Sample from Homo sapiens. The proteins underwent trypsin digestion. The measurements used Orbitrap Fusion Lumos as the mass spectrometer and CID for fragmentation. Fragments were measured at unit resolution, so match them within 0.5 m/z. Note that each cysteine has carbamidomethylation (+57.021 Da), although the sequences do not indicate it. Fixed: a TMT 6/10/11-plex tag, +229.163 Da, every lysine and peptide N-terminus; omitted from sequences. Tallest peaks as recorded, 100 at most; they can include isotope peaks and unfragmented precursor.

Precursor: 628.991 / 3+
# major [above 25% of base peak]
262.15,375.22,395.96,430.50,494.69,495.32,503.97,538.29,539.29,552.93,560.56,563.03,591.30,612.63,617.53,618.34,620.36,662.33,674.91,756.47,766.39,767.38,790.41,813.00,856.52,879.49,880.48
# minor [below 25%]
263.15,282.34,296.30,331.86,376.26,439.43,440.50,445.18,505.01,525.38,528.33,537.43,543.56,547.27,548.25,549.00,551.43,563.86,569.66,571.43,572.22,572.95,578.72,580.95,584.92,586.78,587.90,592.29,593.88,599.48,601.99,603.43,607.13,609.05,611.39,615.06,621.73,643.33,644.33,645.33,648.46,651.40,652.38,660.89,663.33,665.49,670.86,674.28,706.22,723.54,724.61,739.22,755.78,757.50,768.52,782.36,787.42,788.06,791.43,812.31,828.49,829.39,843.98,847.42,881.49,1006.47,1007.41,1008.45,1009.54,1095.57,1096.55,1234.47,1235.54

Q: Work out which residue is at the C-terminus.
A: Arginine [R].

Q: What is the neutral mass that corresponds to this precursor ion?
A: 1883.951 Da, obtained as 3 × (m/z − 1.00728).

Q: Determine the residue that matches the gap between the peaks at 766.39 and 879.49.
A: The gap equals 113.10 and corresponds to leucine or isoleucine (L/I), which has a residue mass of 113.08.

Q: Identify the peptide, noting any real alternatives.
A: M(ox)DVAQSELDIYLSR, probability 99%

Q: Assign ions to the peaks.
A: 262.15 = y2 +SR | 375.22 = y3 +L | 538.29 = y4 +Y | 651.40 = y5 +I | 766.39 = y6 +D | 879.49 = y7 +L | 1095.57 = y9 +SE | 548.25 = y9²⁺ | 612.63 = y10²⁺ +Q | 591.30 = b3 +M(ox)DV | 662.33 = b4 +A | 790.41 = b5 +Q | 1006.47 = b7 +SE | 503.97 = b7²⁺ | 560.56 = b8²⁺ +L | 1234.47 = b9 +D | 674.28 = b10²⁺ +I | 755.78 = b11²⁺ +Y | 812.31 = b12²⁺ +L | 603.43 = y10-H2O²⁺ | 644.33 = b4-H2O | 494.69 = b7-H2O²⁺ | 551.43 = b8-H2O²⁺ | 665.49 = b10-H2O²⁺ | 592.29 = b3 M+1 | 663.33 = b4 M+1

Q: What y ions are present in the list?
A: y2, y3, y4, y5, y6, y7, y9 and y10.

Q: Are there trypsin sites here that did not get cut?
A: There are none.

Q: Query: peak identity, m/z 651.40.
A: The peak at m/z 651.40 is assigned to y5, which represents the last 5 residues (IYLSR), charge 1+.

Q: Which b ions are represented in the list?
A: b3, b4, b5, b7, b8, b9, b10, b11 and b12.